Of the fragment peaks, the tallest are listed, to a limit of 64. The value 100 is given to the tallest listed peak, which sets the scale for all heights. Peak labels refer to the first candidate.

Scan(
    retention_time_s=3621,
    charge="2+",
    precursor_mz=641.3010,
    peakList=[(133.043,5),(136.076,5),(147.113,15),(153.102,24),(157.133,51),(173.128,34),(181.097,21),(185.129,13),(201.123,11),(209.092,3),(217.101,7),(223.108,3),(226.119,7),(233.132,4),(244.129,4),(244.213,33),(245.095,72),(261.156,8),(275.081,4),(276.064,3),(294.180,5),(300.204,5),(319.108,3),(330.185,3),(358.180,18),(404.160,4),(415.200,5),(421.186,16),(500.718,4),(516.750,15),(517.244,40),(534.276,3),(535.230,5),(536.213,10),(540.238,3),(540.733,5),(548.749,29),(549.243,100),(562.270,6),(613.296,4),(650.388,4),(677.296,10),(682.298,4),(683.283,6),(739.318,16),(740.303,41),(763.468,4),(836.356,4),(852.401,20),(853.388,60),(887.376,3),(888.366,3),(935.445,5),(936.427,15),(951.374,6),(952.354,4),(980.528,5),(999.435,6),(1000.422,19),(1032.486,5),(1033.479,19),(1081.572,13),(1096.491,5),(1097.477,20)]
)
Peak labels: {"147.113": "y1+ +K", "261.156": "y2+ +N", "421.186": "y3+ +C(cam)", "536.213": "y4+ +N(deam)", "683.283": "y5+ +F", "740.303": "y6+ +G", "853.388": "y7+ +L", "1000.422": "y8+ +M(ox)", "500.718": "y8++", "1097.477": "y9+ +P", "549.243": "y9++", "185.129": "b2+ +AL", "244.129": "y2-NH3+", "404.160": "y3-NH3+", "836.356": "y7-NH3+", "936.427": "y8-CH4SO+", "1033.479": "y9-CH4SO+", "517.244": "y9-CH4SO++", "540.733": "y9-NH3++", "157.133": "a2+", "217.101": "int(PM(ox)-CO)", "245.095": "int(PM(ox))", "275.081": "int(C(cam)N)", "276.064": "int(N(deam)C(cam))", "358.180": "int(LPM(ox))", "415.200": "int(PM(ox)LG)", "562.270": "int(PM(ox)LGF)", "677.296": "int(PM(ox)LGFN(deam))", "133.043": "imm(C(cam))"}
Best hit: ALPM(ox)LGFN(deam)C(cam)NK
Reliability: high, 95%
Mods: oxidation on M4, deamidation on N8 and carbamidomethylation on C9; Formula: C55H88N14O17S2; Calculated mass: 1280.5893 Da; Cleavages seen: 9 of 10; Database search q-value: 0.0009; Measured neutral mass: 1280.587 Da

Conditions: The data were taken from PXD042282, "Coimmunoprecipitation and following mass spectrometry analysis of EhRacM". The sample was prepared from Entamoeba histolytica HM-1:IMSS. Experimental condition: strain: HM-1:IMSS; material: trophozoites; genotype: HA-EhRacM overexpression; treatment: DSP crosslinking; medium: BIS medium; extract: anti-HA co-immunoprecipitation eluate. Proteolytic enzyme: trypsin. Data acquired on Orbitrap Fusion Lumos.